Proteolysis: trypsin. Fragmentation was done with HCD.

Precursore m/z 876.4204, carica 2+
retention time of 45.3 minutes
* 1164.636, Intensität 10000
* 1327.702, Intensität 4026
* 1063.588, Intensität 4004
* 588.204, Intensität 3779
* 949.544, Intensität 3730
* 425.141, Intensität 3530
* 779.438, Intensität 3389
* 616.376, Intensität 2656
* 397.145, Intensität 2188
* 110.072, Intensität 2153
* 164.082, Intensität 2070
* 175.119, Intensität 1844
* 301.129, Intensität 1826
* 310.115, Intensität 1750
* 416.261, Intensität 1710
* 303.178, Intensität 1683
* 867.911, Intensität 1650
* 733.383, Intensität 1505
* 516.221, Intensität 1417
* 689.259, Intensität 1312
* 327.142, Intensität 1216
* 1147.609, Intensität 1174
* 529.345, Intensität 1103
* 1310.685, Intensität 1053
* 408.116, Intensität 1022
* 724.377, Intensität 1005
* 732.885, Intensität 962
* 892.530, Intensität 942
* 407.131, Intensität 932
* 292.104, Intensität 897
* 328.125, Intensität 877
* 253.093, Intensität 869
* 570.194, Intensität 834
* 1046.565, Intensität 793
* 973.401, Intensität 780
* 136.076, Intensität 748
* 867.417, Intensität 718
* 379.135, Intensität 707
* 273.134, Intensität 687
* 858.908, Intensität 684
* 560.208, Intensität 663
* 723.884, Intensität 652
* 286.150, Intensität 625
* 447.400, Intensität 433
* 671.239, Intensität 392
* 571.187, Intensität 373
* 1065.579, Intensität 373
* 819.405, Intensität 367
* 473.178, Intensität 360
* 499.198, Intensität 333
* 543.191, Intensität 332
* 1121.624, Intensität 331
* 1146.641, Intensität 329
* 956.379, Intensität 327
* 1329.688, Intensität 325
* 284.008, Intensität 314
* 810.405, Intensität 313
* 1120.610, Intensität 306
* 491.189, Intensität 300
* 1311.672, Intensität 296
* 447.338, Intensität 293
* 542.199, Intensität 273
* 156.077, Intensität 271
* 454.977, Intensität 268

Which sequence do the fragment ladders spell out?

The precursor's neutral mass is 1750.826 Da, given m/z 876.4204 and charge 2+.

Here is the y series, read from the C-terminus and starting from water plus a proton (19.018):
y1 175.119: +156.101 = R
y2 303.178: +128.059 = Q
y3 416.261: +113.083 = L/I
y4 529.345: +113.084 = L/I
y5 616.376: +87.031 = S
y6 779.438: +163.062 = Y
y7 892.530: +113.092 = L/I
y8 949.544: +57.014 = G
y9 1063.588: +114.044 = N
y10 1164.636: +101.048 = T
y11 1327.702: +163.066 = Y
MH+ exceeds the last y ion by 424.13, corresponding to an unread stretch

Start at 1.007 (a proton) and follow the b series from the N-terminus:
b ion 425.141: +424.134 = an unread stretch
b ion 588.204: +163.063 = Y
b ion 689.259: +101.055 = T
b ion 973.401: +284.142 = a gap, perhaps F + H, or Q + R

Putting the steps together: [424.134 Da]YTNGLYSLLQR. This is not a full sequence. Any L could be I.

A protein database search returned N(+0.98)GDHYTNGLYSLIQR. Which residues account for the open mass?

- N(+0.98)GDH: calculated 424.134, observed 424.134
Whole peptide: calculated 1750.827 Da, measured 1750.826.

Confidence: 0.99
Labelled peaks: 110.072 imm H; 136.076 imm Y; 175.119 y_1; 253.093 DH internal; 273.134 HY-CO internal; 286.150 y_2-NH3; 301.129 HY internal; 303.178 y_2; 310.115 GDH internal; 397.145 a_4; 407.131 b_4-H2O; 408.116 b_4-NH3; 416.261 y_3; 425.141 b_4; 473.178 GDHY internal; 516.221 HYTN internal; 529.345 y_4; 560.208 a_5; 570.194 b_5-H2O; 588.204 b_5; 616.376 y_5; 671.239 b_6-H2O; 689.259 b_6; 723.884 y_12-H2O 2+; 724.377 y_12-NH3 2+; 732.885 y_12 2+; 733.383 y_12 2+ M+1; 779.438 y_6; 867.417 prec-H2O 2+; 867.911 prec-NH3 2+; 892.530 y_7; 949.544 y_8; 956.379 b_9-NH3; 973.401 b_9; 1046.565 y_9-NH3; 1063.588 y_9; 1147.609 y_10-NH3; 1164.636 y_10; 1310.685 y_11-NH3; 1327.702 y_11